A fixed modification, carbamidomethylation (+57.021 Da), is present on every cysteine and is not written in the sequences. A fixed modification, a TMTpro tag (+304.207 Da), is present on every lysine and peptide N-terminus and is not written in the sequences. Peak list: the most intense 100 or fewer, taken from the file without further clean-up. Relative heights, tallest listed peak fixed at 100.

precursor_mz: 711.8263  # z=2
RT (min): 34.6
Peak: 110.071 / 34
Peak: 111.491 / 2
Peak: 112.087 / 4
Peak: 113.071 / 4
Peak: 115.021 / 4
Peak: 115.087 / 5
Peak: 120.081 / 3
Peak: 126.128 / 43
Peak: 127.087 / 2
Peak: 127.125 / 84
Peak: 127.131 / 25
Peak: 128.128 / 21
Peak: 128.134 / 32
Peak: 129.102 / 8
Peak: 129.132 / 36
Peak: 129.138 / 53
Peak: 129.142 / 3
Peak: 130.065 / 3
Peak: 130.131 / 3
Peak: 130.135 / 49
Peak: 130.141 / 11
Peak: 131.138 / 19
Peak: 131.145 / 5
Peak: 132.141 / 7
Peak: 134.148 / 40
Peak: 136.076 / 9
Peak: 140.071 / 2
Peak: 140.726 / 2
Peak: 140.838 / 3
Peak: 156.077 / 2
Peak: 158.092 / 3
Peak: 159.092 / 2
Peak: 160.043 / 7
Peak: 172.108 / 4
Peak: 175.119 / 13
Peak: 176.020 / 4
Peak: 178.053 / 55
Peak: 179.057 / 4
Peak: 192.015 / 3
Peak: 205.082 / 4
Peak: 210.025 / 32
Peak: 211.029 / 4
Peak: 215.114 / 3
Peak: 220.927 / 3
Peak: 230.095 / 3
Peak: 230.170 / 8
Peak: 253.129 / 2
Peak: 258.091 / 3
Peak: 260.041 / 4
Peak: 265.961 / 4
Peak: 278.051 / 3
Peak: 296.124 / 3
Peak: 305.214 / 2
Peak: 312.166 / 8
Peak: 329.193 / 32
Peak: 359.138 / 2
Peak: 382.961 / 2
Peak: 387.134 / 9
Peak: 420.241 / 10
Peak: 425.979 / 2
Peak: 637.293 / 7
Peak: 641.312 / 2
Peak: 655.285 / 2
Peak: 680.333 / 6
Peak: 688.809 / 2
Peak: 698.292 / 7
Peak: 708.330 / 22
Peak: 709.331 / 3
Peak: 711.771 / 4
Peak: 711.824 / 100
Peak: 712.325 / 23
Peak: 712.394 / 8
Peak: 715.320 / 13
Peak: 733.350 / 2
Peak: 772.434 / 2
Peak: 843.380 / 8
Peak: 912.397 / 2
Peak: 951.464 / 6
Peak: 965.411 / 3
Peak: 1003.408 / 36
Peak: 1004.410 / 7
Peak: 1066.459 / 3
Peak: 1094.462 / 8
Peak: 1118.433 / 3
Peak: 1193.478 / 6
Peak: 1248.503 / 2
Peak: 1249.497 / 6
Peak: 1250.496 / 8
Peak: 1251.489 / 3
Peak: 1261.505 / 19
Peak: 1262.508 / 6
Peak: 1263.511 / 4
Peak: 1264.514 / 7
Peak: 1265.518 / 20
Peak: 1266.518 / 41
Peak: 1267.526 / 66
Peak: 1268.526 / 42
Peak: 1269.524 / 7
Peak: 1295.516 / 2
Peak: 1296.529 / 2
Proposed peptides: {"DCGAPCEPGR": 0.99}
Formula: C50[13C]7H92N16[15N]2O20S2
Calculated mass: 1421.6352 Da
Intensity explained: 60%
Bond coverage: 7 of 9
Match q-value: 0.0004
Protein match: Frizzled-7 (Fzd7, Q61090)
Position in protein: 227-236
Species: Mus musculus
Stretches of unproven order: P5-C6, P8-G9
Explained peaks:
mz,ion
112.087,Imm-R-NH3
126.128,tag reporter
127.125,tag reporter
127.131,tag reporter
128.128,tag reporter
128.134,tag reporter
129.132,tag reporter
129.138,tag reporter
129.142,tag reporter
130.131,tag reporter
130.135,tag reporter
130.141,tag reporter
131.138,tag reporter
131.145,tag reporter
132.141,tag reporter
134.148,tag reporter
158.092,y(1)-NH3+
175.119,y(1)+
215.114,y(2)-NH3+
305.214,tag ion
312.166,y(3)-NH3+
329.193,y(3)+
387.134,int(PCE)
420.241,b(1)+
637.293,b(3)+
680.333,a(4)+
698.292,y(6)-NH3+
708.330,b(4)+
709.331,b(4)+ isotope
711.824,precursor++
712.325,precursor++ isotope
715.320,y(6)+
843.380,y(8)+
965.411,b(6)+
1003.408,y(9)+
1004.410,y(9)+ isotope
1066.459,a(7)+
1094.462,b(7)+

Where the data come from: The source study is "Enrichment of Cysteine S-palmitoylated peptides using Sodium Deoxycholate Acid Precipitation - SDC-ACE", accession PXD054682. Species listed for the study: Acyrthosiphon pisum and Mus musculus. Proteolysis was carried out with trypsin. These are HCD spectra.